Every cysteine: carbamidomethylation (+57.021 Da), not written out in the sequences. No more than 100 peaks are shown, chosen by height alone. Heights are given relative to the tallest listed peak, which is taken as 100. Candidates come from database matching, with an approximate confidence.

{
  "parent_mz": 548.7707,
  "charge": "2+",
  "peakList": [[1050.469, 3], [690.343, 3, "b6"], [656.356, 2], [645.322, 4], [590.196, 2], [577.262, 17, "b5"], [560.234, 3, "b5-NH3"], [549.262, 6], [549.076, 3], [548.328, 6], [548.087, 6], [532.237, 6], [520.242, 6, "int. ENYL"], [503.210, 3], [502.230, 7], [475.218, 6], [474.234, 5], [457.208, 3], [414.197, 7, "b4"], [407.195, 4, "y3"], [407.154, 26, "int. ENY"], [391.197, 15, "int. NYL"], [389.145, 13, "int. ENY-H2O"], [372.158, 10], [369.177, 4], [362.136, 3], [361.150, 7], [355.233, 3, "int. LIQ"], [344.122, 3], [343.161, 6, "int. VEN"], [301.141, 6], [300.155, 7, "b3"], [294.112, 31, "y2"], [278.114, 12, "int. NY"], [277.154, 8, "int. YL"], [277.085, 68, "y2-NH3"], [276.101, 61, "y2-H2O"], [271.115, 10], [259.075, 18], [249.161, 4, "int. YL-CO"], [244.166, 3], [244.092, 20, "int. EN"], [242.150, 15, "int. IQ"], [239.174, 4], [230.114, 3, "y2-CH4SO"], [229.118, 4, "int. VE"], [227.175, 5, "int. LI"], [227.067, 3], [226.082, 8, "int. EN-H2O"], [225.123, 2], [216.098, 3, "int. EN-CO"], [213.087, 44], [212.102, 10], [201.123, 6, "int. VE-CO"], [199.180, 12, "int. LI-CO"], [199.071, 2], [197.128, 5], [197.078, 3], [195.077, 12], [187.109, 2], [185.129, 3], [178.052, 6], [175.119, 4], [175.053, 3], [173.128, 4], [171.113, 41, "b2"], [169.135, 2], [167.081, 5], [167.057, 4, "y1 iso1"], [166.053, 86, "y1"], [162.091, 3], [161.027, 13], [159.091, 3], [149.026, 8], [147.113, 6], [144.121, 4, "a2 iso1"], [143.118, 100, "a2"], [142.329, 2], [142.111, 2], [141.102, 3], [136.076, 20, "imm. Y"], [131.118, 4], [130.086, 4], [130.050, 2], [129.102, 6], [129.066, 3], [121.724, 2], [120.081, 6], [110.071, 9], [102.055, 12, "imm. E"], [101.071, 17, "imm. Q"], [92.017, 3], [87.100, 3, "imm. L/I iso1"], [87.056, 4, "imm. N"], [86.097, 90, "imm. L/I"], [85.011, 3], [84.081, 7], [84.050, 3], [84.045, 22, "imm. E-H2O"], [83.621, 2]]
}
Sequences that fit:
1. AVENYLIQM(+15.99) (confidence 99%)
Monoisotopic mass: 1095.5270 Da | Precursor error: -0.2 ppm | Share of listed intensity explained: 70% | Cleavages seen: 7 of 8 | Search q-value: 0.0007 | Protein: Programmed cell death protein 5 (Pdcd5, P56812) | Precursor neutral mass: 1095.527 Da | Peptide ends: one end was not made by the enzyme | Residues the ladder does not order: A1-V2

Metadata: Species sampled: Mus musculus. Recorded for this sample: material: testis; genotype: wild type; extract: PDCD5 immunoprecipitate. Proteins were cut into peptides with trypsin. The experiment used Q Exactive Plus as its mass spectrometer. Fragment peaks have been charge-reduced to 1+ wherever their charge could be determined.